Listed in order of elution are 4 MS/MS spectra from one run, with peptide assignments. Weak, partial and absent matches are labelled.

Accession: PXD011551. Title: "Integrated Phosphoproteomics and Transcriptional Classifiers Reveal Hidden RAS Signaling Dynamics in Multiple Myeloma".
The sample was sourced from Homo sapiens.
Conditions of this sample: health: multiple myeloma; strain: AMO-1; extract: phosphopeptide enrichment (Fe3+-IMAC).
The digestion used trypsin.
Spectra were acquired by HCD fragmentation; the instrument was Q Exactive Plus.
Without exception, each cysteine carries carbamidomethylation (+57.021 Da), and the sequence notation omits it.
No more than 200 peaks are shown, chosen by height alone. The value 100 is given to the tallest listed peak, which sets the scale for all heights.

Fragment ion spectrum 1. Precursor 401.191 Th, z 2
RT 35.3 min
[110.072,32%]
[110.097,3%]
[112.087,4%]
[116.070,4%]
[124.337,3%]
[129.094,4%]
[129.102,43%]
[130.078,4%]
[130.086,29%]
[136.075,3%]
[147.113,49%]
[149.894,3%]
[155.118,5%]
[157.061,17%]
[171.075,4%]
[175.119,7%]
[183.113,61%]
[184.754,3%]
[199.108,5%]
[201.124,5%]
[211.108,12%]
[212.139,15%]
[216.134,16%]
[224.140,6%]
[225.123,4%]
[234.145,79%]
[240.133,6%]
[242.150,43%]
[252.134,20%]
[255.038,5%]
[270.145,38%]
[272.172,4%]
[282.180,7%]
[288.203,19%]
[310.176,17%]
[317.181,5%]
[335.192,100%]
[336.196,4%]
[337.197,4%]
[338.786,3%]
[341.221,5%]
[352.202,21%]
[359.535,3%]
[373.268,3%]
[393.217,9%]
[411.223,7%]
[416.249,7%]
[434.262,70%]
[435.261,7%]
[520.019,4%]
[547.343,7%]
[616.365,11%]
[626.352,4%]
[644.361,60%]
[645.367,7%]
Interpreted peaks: 129.102 = y1-H2O, 130.086 = y1-NH3, 147.113 = y1, 157.061 = b2-H3PO4, 183.113 = int VT-H2O, 201.124 = int VT, 216.134 = y2-H2O, 234.145 = y2, 255.038 = b2, 270.145 = b3-H3PO4, 317.181 = y3-H2O, 335.192 = y3, 336.196 = y3 iso1, 352.202 = precursor-H3PO4++, 416.249 = y4-H2O, 434.262 = y4, 435.261 = y4 iso1, 547.343 = y5, 616.365 = y6-H3PO4
Candidates:
#1 SS[Phospho]LVTSK (prob. 0.80)
#2 S[Phospho]SLVTSK (prob. 0.15)
The doubt is over which residue is modified.
Source protein: Alpha-endosulfine (ENSA, O43768); Neutral mass: 800.367 Da

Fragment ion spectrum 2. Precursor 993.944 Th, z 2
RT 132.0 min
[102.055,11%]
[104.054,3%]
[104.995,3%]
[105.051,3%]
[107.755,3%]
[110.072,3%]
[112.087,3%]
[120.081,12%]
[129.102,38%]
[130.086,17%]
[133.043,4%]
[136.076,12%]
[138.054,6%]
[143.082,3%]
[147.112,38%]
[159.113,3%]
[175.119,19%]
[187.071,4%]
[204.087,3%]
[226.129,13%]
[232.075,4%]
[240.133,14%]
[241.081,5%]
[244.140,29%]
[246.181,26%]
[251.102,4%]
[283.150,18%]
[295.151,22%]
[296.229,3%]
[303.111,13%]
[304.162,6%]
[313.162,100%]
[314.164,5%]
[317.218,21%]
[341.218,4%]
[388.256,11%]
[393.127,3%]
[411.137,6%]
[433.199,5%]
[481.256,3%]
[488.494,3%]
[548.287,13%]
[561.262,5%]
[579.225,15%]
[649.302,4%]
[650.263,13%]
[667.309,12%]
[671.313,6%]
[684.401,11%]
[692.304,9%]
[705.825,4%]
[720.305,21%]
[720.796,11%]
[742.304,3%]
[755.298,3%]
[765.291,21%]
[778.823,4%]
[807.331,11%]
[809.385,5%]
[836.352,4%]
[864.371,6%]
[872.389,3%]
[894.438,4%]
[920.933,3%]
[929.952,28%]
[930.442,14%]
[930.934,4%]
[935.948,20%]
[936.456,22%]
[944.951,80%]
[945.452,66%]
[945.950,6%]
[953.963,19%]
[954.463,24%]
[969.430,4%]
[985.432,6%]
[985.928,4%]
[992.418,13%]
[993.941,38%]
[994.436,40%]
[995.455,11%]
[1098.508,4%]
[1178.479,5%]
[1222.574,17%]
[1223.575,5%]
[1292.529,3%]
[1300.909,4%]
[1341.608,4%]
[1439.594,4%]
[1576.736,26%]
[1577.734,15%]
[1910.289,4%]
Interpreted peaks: 102.055 = imm. E, 112.087 = imm. R-NH3, 120.081 = imm. F, 129.102 = y1-H2O, 130.086 = y1-NH3, 133.043 = imm. C(cam), 143.082 = int AA, 147.112 = y1, 187.071 = int AD, 226.129 = b2-H2O, 232.075 = int CA, 240.133 = int PAA, 244.140 = b2, 246.181 = y2, 303.111 = int CAA, 313.162 = b3-H3PO4, 314.164 = b3-H3PO4 iso1, 317.218 = y3, 388.256 = y4, 393.127 = b3-H2O, 411.137 = b3, 481.256 = b5-H3PO4, 548.287 = y5, 579.225 = b5, 650.263 = b6, 667.309 = b7-H3PO4, 671.313 = b13-H3PO4++, 720.305 = b13++, 765.291 = b7, 809.385 = y7, 864.371 = b8, 872.389 = y16++, 894.438 = b9-H3PO4, 944.951 = precursor-H3PO4++, 945.452 = precursor-H3PO4++ iso1, 945.950 = precursor-H3PO4++ iso2, 985.432 = precursor-NH3++, 985.928 = precursor-NH3++ iso1, 993.941 = precursor++, 994.436 = precursor++ iso1, 1178.479 = b11, 1222.574 = y11, 1223.575 = y11 iso1, 1292.529 = b12, 1341.608 = b13-H3PO4, 1439.594 = b13, 1576.736 = y15, 1577.734 = y15 iso1
Candidates:
#1 RSS[Phospho]PAADVQGENFCAAVK (prob. 0.90)
#2 RS[Phospho]SPAADVQGENFCAAVK (prob. 0.10)
The doubt is over which residue is modified.
Intensity explained: 69%; Source protein: Leukocyte immunoglobulin-like receptor subfamily B member 4 (LILRB4, Q8NHJ6); Neutral mass: 1985.873 Da

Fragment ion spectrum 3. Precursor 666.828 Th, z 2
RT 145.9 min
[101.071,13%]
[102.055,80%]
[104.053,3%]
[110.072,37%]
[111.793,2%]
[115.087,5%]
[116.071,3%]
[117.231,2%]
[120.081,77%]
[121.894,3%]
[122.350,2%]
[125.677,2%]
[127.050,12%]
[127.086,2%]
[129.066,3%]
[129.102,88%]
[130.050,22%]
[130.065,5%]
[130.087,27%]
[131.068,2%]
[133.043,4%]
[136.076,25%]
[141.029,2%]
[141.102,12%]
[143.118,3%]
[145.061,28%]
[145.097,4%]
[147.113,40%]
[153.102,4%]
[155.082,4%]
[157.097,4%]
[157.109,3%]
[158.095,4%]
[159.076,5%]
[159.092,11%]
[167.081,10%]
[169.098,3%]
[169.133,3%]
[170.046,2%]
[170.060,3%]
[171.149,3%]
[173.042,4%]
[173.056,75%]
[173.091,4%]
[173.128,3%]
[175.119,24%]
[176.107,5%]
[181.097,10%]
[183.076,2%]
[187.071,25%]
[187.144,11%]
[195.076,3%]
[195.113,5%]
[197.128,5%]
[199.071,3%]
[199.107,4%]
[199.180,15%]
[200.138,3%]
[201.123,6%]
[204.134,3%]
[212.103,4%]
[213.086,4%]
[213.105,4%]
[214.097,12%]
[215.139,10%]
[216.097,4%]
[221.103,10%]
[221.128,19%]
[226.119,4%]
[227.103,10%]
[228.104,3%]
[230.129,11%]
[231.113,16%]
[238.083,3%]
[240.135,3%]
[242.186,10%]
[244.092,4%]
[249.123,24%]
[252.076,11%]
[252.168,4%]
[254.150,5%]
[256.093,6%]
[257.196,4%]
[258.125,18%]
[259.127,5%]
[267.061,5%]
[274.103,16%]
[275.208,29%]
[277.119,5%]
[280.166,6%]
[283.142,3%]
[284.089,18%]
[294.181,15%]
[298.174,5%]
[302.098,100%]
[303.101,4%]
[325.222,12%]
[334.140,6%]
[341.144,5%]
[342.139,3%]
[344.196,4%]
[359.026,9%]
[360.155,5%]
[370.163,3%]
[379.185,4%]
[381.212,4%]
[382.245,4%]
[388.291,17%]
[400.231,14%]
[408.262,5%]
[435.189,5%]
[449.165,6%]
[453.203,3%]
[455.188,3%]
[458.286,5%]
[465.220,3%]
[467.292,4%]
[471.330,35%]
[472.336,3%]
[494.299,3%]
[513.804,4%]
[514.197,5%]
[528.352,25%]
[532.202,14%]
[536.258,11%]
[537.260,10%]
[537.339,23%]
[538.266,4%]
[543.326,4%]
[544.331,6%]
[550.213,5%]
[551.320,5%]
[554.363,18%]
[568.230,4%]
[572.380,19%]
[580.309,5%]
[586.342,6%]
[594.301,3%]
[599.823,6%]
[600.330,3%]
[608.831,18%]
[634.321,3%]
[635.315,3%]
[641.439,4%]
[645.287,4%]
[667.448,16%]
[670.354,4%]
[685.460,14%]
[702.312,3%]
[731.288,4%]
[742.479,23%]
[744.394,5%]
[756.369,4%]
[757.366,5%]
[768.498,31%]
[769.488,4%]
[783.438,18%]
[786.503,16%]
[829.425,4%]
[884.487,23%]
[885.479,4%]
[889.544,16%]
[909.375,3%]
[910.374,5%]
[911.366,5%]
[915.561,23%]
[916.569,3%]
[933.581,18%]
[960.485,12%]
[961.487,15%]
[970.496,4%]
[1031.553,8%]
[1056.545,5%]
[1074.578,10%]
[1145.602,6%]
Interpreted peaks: 102.055 = imm. E, 120.081 = imm. F, 129.102 = y1-H2O, 130.087 = y1-NH3, 145.061 = a2, 147.113 = y1, 173.056 = b2, 257.196 = y2-H2O, 274.103 = a3, 275.208 = y2, 284.089 = b3-H2O, 302.098 = b3, 303.101 = b3 iso1, 334.140 = int GEF, 388.291 = y3, 435.189 = int GEFT, 449.165 = b4, 467.292 = y8-H3PO4++, 471.330 = y4-H3PO4, 472.336 = y4-H3PO4 iso1, 532.202 = b5-H2O, 550.213 = b5, 572.380 = y5-H3PO4, 645.287 = b6-H2O, 670.354 = y5, 685.460 = y6-H3PO4, 783.438 = y6, 786.503 = y7-H3PO4, 884.487 = y7, 933.581 = y8-H3PO4, 1031.553 = y8
Candidates:
#1 DGEFTLTT[Phospho]LKK (prob. 0.90)
#2 DGEFTLT[Phospho]TLKK (prob. 0.05)
The doubt is over which residue is modified.
Intensity explained: 43%; Source protein: PALM2-AKAP2 fusion protein (PALM2AKAP2, Q9Y2D5); Neutral mass: 1331.641 Da

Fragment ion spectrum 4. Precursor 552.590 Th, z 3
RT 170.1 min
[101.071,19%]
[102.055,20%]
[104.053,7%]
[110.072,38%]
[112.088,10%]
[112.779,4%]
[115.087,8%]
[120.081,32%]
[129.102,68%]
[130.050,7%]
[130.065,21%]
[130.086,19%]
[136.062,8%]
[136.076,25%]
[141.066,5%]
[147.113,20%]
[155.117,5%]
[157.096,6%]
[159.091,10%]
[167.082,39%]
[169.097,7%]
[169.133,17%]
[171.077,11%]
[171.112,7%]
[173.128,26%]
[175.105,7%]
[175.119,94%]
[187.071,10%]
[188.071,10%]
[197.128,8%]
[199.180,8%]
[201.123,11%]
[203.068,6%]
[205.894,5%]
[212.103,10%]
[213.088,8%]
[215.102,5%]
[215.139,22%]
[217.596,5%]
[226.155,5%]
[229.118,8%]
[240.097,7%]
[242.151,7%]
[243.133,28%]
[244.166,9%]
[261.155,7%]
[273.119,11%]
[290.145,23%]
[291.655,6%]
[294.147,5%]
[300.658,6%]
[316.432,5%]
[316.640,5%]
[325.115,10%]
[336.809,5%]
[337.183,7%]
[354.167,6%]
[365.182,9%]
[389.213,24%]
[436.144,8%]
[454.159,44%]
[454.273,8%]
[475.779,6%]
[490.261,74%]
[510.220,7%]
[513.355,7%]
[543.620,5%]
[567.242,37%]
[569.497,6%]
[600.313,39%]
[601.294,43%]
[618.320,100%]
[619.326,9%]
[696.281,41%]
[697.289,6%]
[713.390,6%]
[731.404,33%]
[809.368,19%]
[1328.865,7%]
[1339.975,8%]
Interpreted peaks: 101.071 = imm. Q, 102.055 = imm. E, 112.088 = imm. R-NH3, 175.119 = y1, 215.139 = a2, 243.133 = b2, 273.119 = y2-NH3, 290.145 = y2, 300.658 = y5-H2O++, 389.213 = y3, 490.261 = y4, 600.313 = y5-H2O, 601.294 = y5-NH3, 618.320 = y5, 619.326 = y5 iso1, 713.390 = y6-H2O, 731.404 = y6
Candidates:
#1 LESS[Phospho]EGEIIQTVDR (prob. 0.55)
#2 LES[Phospho]SEGEIIQTVDR (prob. 0.45)
The doubt is over which residue is modified.
Source protein: Protein SCAF11 (SCAF11, Q99590); Neutral mass: 1654.748 Da